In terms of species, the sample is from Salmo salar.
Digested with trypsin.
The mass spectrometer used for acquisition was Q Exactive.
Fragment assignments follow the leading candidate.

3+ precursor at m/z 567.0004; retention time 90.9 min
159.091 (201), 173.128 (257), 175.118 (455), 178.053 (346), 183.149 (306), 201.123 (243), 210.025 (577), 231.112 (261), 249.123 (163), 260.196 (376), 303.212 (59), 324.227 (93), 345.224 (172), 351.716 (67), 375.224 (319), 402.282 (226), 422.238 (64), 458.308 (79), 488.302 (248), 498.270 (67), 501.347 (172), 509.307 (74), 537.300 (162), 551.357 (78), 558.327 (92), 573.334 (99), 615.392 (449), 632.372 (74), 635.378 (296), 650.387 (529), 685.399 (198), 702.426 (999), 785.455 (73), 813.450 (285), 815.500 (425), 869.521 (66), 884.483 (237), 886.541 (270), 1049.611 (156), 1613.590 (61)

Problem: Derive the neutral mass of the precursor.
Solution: The m/z less the proton mass (1.00728), all multiplied by 3, is 1697.979 Da.

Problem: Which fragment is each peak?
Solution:
y1 +R	175.118
y2 +K	303.212
y3 +V	402.282
y4 +V	501.347
y5 +N	615.392
y6 +S	702.426
y6^2	351.716
y7 +L	815.500
y8 +A	886.541
y9 +Y	1049.611
b5	537.300
b6 +L	650.387
b7 +Y	813.450
b8 +A	884.483
y6-NH3	685.399
y8-NH3	869.521
y10-NH3^2	573.334
b6-H2O	632.372
a5	509.307
a7	785.455
int. LS-CO	173.128
int. LS	201.123
int. PIL	324.227
int. PILYA	558.327

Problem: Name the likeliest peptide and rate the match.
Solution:
* (pyro)-QSKPILYALSNVVKR [very strong]

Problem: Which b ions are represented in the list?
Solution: b5, b6, b7 and b8.

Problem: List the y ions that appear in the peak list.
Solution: y1, y2, y3, y4, y5, y6, y7, y8 and y9.